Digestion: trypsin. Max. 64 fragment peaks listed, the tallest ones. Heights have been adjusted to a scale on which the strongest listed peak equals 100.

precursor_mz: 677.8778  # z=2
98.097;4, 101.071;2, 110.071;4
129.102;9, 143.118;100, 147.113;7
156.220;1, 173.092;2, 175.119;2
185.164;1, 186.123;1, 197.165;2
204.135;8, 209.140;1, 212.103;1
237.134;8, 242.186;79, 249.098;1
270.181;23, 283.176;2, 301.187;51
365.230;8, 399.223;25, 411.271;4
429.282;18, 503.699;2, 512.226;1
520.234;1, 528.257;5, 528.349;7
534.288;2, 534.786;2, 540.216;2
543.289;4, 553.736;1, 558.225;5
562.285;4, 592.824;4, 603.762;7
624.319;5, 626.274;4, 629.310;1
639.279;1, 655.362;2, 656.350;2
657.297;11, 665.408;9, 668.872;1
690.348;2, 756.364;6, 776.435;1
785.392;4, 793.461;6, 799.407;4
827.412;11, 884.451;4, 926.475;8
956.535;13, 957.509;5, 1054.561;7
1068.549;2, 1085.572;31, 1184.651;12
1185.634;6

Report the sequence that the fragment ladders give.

For the precursor at m/z 677.8778 in charge state 2+, the neutral mass is 1353.741 Da.

y series from the C-terminal end, starting value H2O + H+ (19.018):
y1 147.113: +128.095 = K
y2 204.135: +57.022 = G
y3 301.187: +97.052 = P
y4 429.282: +128.095 = K
y5 528.349: +99.067 = V
y6 665.408: +137.059 = H
y7 793.461: +128.053 = Q
y8 956.535: +163.074 = Y
y9 1085.572: +129.037 = E
y10 1184.651: +99.079 = V
Spacing between the final y ion and MH+: 170.10 = L/I with the terminal +57.02

b-ion ladder, read starting at the N-terminus, from a single proton (1.007):
b2 270.181: +269.174 = a gap that may be L/I + R (this step gives no order)
b3 399.223: +129.042 = E
b4 562.285: +163.062 = Y
b5 690.348: +128.063 = Q
b6 827.412: +137.064 = H
b7 926.475: +99.063 = V
b8 1054.561: +128.086 = K
MH+ - H2O - last b ion: 282.18 = residues left unassigned

For the matched peptide, (+57.02)-IVEYQHVKPGK, the calculated mass is 1353.740 Da. The ladders do not distinguish L from I.

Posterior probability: 0.85
Fragment ions: 147.11: y1 +K, 204.14: y2 +G, 301.19: y3 +P, 429.28: y4 +K, 528.35: y5 +V, 665.41: y6 +H, 793.46: y7 +Q, 956.54: y8 +Y, 1085.57: y9 +E, 543.29: y9 2+, 1184.65: y10 +V, 592.82: y10 2+, 270.18: b2 +(+57.02)-IV, 399.22: b3 +E, 562.29: b4 +Y, 690.35: b5 +Q, 827.41: b6 +H, 926.48: b7 +V, 1054.56: b8 +K, 129.10: y1-H2O, 186.12: y2-H2O, 283.18: y3-H2O, 411.27: y4-H2O, 776.44: y7-NH3, 1068.55: y9-NH3, 534.29: y9-H2O 2+, 534.79: y9-NH3 2+, 143.12: a1, 242.19: a2, 799.41: a6, 668.87: p-H2O 2+, 209.14: internal-HV-CO, 237.13: internal-HV, 365.23: internal-HVK, 528.26: internal-YQHV, 101.07: immonium Q, 110.07: immonium H